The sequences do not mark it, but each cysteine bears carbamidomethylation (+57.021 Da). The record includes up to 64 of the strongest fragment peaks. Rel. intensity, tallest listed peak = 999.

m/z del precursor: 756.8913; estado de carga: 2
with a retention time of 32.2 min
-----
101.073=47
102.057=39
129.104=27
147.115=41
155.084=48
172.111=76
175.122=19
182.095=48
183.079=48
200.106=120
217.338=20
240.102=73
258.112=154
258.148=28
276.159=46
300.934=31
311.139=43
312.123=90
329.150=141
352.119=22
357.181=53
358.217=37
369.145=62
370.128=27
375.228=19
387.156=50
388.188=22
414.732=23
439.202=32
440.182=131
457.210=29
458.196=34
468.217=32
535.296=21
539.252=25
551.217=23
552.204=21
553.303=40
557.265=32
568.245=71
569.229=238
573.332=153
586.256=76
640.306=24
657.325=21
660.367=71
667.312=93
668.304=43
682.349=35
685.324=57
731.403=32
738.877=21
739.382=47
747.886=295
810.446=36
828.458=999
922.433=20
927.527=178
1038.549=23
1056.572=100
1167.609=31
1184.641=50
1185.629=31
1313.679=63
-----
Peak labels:
- y1, 147.115
- y2, 276.159
- y3, 375.228
- y5, 573.332
- y6, 660.367
- y7, 731.403
- y8, 828.458
- y8++, 414.732
- y9, 927.527
- y10, 1056.572
- y11, 1184.641
- y12, 1313.679
- b2, 200.106
- b3, 329.150
- b4, 457.210
- b5, 586.256
- b6, 685.324
- y1-H2O, 129.104
- y2-H2O, 258.148
- y8-H2O, 810.446
- y10-H2O, 1038.549
- y11-NH3, 1167.609
- b2-H2O, 182.095
- b2-NH3, 183.079
- b3-H2O, 311.139
- b3-NH3, 312.123
- b4-H2O, 439.202
- b4-NH3, 440.182
- b5-H2O, 568.245
- b5-NH3, 569.229
- b6-H2O, 667.312
- b6-NH3, 668.304
- b9-H2O, 922.433
- a1, 101.073
- a2, 172.111
- a6, 657.325
- p-H2O++, 747.886
- int EQ-H2O, 240.102
- int EQ, 258.112
- int QEV, 357.181
- int EQE-H2O, 369.145
- int EQE, 387.156
- int AEQE, 458.196
- int PASPTV, 553.303
- Imm-E, 102.057
Possible sequences: {"QAEQEVPASPTVEK": "99%"}
Mods: none; Calculated monoisotopic mass: 1511.7468 Da; Error: +14.1 ppm; Share of listed intensity explained: 88%; Backbone bonds with an ion: 11 of 13; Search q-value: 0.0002; Protein: PTS fructose transporter subunit IIC (CNY62_08395, A0A291BZ62); Location: 150-163; Taxon: Brochothrix thermosphacta; Residues the ladder does not order: Q1-A2, P10-T11

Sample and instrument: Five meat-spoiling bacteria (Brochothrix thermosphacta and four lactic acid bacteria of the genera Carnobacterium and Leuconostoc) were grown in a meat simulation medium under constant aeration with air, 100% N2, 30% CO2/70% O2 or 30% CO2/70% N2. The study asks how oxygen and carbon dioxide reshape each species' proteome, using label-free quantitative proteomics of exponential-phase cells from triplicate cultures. Recorded for this sample: material: bacterial cells; medium: meat simulation medium; time: exponential growth phase. The peptides result from digestion with trypsin. These are HCD spectra acquired on Q Exactive HF-X.